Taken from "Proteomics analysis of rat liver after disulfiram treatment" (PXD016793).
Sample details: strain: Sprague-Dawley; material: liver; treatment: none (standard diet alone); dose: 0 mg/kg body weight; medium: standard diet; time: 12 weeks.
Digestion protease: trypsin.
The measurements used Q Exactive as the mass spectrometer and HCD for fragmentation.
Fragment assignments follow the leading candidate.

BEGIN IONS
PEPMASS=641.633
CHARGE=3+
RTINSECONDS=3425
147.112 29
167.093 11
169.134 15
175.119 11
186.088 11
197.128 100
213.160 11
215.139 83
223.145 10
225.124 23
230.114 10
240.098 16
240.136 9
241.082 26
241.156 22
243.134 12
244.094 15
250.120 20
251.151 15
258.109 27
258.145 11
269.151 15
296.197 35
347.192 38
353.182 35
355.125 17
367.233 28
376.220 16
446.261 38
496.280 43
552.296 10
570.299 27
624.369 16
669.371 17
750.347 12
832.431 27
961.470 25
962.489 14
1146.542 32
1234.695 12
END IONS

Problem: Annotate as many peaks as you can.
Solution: y1 at 147.112, y3 at 376.220, y4 at 570.299, y5 at 669.371, y6 at 832.431, y7 at 961.470, y9 at 1146.542, b2 at 243.134, y2-NH3 at 258.145, y4-H2O at 552.296, b2-H2O at 225.124, b3-H2O at 353.182, a2 at 215.139

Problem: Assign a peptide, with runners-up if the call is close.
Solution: EIQENYGQEYVH[Carbamidomethyl]TQK [probable]

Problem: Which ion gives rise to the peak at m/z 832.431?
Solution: Assignment for m/z 832.431: y6, i.e. the last 6 residues (YVHTQK), charge 1+.

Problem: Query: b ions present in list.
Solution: b2.

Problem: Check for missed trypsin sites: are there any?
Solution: Zero.